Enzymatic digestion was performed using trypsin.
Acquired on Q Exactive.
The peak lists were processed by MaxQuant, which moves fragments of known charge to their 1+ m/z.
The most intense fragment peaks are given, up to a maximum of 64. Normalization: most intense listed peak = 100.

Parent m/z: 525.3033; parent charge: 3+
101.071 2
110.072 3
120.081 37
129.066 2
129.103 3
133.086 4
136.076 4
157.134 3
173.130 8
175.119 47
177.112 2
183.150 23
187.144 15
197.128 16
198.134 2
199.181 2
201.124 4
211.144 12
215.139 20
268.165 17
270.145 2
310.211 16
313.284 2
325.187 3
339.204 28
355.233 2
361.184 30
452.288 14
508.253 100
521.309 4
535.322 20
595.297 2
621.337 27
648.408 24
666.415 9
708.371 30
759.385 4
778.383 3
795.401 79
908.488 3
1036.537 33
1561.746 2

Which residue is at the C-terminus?
R (arginine).

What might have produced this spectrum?
ITIPIGAISSLFADR, probability 99%

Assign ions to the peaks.
508.253 [y4], 795.401 [y7], 175.119 [y1], 120.081 [Imm-F], 1036.537 [y10], 361.184 [y3], 708.371 [y6], 339.204 [int PIGA], 621.337 [y5], 648.408 [b7-H2O], 183.150 [int IP-CO], 215.139 [b2], 268.165 [int PIG], 310.211 [b3-H2O], 197.128 [b2-H2O], 187.144 [a2], 452.288 [int PIGAI], 211.144 [int IP], 666.415 [b7], 173.130 [int IS-CO], 201.124 [int IS], 908.488 [y8], 101.071 [int GA-CO], 355.233 [int IGAI], 129.066 [int GA]

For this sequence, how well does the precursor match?
+0.3 ppm, based on a calculated m/z of 525.3031.

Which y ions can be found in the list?
y1, y3, y4, y5, y6, y7, y8 and y10.

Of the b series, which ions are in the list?
b2 and b7.